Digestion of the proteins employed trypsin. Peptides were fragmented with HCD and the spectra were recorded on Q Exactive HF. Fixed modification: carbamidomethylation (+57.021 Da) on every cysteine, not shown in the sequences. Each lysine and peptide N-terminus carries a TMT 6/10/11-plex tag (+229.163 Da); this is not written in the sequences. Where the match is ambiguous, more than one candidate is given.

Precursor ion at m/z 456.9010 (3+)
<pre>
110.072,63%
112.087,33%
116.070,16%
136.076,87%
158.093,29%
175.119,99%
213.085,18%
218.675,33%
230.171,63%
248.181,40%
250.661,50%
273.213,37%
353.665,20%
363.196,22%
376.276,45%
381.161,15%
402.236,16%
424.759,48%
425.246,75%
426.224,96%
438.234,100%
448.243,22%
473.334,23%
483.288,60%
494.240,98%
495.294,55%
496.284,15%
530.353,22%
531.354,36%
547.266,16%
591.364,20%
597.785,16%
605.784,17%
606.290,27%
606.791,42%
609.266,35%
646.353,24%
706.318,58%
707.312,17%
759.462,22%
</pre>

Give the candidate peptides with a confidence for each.
NRYPDMSTR, 99%

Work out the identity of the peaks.
112.087 -> immonium R-NH3 | 136.076 -> immonium Y | 158.093 -> y1-NH3 | 175.119 -> y1 | 213.085 -> PD internal | 230.171 -> cleaved tag | 250.661 -> b2++ | 353.665 -> y6++ | 363.196 -> y3 | 438.234 -> b5++ | 483.288 -> b2-NH3 | 494.240 -> y4 | 547.266 -> b7++ | 597.785 -> b8++ | 609.266 -> y5 | 646.353 -> b3-NH3 | 706.318 -> y6

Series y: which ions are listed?
y1, y3, y4, y5 and y6.

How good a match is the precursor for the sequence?
The error is -0.5 ppm, given a calculated m/z of 456.9012.

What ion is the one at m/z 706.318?
Peak m/z 706.318 -> y6: the last 6 residues (PDMSTR), charge 1+.

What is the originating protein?
Pituitary homeobox 2 (Pitx2, Q9R0W1), residues 114 to 122; it is shared, with other genes numbering 2.